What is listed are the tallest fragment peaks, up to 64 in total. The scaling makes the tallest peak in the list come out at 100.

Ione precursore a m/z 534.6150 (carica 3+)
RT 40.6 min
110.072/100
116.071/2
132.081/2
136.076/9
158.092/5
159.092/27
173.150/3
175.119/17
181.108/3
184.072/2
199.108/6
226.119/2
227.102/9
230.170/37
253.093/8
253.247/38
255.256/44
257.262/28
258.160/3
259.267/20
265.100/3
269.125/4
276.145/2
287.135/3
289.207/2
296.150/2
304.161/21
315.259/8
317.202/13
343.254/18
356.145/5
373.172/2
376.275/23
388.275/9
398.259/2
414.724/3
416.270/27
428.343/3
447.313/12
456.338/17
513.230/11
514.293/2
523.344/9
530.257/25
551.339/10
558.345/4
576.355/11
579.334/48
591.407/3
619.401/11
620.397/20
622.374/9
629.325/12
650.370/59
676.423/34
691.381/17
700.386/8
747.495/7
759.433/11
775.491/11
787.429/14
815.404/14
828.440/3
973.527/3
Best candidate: (tmt)-SVYAHWVPEER
Estimated probability: 0.99
Modifications: a TMT 6/10/11-plex tag on the N-terminus
Theoretical neutral mass: 1600.8201 Da
Explained intensity: 56%
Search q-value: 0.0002
Protein match: UDP-glucose 6-dehydrogenase (KIW84_036069, A0A9D4Y3M5)
Residues: 193-203
Taxon: Pisum sativum
Observed mass: 1600.823 Da
Residues the ladder does not order: P8-E9
Matched peaks: [(110.072, "imm. H"), (136.076, "imm. Y"), (158.092, "y1-NH3"), (159.092, "imm. W"), (175.119, "y1"), (199.108, "int. PE-CO"), (227.102, "int. PE"), (230.170, "intact tag"), (287.135, "y2-NH3"), (289.207, "a1"), (304.161, "y2"), (317.202, "b1"), (356.145, "int. PEE"), (388.275, "a2"), (398.259, "b2-H2O"), (416.270, "b2"), (513.230, "y4-NH3"), (530.257, "y4"), (551.339, "a3"), (579.334, "b3"), (622.374, "a4"), (629.325, "y5"), (650.370, "b4"), (759.433, "a5"), (787.429, "b5"), (815.404, "y6")]
Another precursor seems to contribute: (tmt)-IIYGVHDEAK(tmt), charge 3, m/z 534.98; its peaks: y1 376.275, y2 447.313, b2 456.338, y3 576.355, b3 619.401, b4 676.423, y4 691.381, b5 775.491, y5 828.440

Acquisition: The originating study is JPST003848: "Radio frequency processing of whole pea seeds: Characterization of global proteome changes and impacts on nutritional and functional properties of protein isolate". Species of origin: Lathyrus oleraceus subsp. oleraceus. Sample conditions: material: seed protein isolate. The peptides come from proteins digested with trypsin. Instrument: Q Exactive.